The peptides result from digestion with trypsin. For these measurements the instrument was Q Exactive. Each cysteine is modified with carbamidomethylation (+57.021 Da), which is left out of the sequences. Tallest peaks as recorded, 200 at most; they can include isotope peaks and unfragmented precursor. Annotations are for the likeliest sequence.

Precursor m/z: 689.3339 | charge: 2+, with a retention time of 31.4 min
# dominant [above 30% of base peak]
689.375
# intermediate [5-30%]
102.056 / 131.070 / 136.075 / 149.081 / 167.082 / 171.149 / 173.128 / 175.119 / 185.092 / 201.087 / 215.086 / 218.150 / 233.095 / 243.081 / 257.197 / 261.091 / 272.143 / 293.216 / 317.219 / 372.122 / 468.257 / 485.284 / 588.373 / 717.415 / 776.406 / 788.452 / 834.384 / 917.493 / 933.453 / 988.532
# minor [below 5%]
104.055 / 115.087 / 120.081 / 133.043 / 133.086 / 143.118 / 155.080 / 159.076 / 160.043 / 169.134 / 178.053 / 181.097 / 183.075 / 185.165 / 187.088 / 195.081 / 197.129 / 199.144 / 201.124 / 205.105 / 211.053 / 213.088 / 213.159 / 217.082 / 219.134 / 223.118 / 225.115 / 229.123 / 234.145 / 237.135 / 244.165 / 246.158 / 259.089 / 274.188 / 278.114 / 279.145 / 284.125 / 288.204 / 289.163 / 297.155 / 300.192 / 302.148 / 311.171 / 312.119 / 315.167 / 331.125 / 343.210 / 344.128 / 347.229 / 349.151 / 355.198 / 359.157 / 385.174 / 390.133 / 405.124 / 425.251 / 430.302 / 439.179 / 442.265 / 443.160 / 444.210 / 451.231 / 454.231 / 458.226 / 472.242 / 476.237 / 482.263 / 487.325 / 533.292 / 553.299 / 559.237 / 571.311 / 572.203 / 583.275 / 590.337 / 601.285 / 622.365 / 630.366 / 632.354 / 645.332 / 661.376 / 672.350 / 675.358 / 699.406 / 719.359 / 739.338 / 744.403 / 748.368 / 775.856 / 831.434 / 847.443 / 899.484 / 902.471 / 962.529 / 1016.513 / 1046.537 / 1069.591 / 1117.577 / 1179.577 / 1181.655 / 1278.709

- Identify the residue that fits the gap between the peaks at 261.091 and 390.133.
  Subtraction gives 129.042, which matches the residue mass of glutamate (E) (129.043).

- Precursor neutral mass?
  1376.653 Da. Working: subtract the proton mass 1.00728 from the m/z, then multiply by 2.

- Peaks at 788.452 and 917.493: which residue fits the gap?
  The separation is 129.041, consistent with glutamate (E) at residue mass 129.043.

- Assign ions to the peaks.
  218.150 y2 | 317.219 y3 | 430.302 y4 | 487.325 y5 | 588.373 y6 | 717.415 y7 | 788.452 y8 | 917.493 y9 | 988.532 y10 | 1117.577 y11 | 261.091 b2 | 390.133 b3 | 201.124 y2-NH3 | 300.192 y3-NH3 | 699.406 y7-H2O | 899.484 y9-H2O | 243.081 b2-H2O | 372.122 b3-H2O | 443.160 b4-H2O | 572.203 b5-H2O | 102.056 a1 | 233.095 a2 | 359.157 int AETG | 104.055 imm M

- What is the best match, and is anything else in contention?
  EMEAEAETGIVAK
Confidence in the match: near certain, 99%

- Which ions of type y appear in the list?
  y2, y3, y4, y5, y6, y7, y8, y9, y10 and y11.

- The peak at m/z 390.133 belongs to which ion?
  The signal at m/z 390.133 is annotated b3: the first 3 residues (EME), charge 1+.